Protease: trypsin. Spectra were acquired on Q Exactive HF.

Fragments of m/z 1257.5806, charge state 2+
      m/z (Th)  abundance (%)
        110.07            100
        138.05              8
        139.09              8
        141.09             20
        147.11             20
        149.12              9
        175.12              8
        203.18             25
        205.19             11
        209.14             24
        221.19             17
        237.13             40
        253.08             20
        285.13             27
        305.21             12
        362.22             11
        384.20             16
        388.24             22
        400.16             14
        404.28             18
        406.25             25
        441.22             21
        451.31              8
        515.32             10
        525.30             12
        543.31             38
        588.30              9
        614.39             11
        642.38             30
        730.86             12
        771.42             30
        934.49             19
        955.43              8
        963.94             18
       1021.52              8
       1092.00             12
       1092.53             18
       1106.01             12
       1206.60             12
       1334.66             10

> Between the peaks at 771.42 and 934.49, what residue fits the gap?
A gap of 163.07 fits tyrosine (Y), residue mass 163.06.

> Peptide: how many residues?
The peptide has 19 residues.

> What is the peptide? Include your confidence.
[+304.2054]-THVEYSANQGSFADDFHVW
ID confidence: high

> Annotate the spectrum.
441.22  y3
588.30  y4
406.25  b1
543.31  b2
642.38  b3
771.42  b4
934.49  b5
1021.52  b6
1206.60  b8
1334.66  b9
963.94  b15++
1106.01  b17++
525.30  b2-H2O
730.86  b11-H2O++
955.43  b15-NH3++
515.32  a2
614.39  a3
209.14  internal HV-CO
237.13  internal HV
285.13  internal FH
384.20  internal FHV
400.16  internal DFH
110.07  imm H

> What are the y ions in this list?
y3 and y4.

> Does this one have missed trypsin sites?
No missed cleavages.

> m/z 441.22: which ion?
m/z 441.22 is labelled y3, which refers to the last 3 residues (HVW), charge 1+.

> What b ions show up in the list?
b1, b2, b3, b4, b5, b6, b8, b9, b15 and b17.